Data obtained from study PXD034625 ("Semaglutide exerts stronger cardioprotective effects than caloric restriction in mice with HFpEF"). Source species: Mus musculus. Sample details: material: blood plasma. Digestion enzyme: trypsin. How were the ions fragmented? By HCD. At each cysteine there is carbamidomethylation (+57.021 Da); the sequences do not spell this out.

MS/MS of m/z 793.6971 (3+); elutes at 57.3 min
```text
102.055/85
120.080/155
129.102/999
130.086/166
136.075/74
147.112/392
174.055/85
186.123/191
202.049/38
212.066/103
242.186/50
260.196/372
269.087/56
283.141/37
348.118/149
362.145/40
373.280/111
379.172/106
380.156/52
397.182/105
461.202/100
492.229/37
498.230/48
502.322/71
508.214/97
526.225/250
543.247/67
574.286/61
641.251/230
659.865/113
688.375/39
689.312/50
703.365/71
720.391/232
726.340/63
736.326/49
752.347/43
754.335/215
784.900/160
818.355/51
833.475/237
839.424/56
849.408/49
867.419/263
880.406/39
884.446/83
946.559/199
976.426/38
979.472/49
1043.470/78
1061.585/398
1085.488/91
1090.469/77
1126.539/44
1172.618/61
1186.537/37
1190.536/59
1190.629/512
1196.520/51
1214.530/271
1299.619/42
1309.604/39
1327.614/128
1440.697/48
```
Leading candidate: VKDM[Oxidation]EDLENVFYQM[Oxidation]IDETK (90%)
PTMs: oxidation on M4 and oxidation on M14
Calculated mass: 2378.0658 Da
Error: +1.5 ppm
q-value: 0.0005
Assigned peaks:
ion	m/z
y1	147.112
y4	492.229
y6	752.347
y7	880.406
y8	1043.470
y9	1190.536
b8	976.426
b9	1090.469
y1-H2O	129.102
y1-NH3	130.086
y8-CH4SO	979.472
y9-CH4SO	1126.539
Imm-E	102.055
Imm-F	120.080
Imm-Y	136.075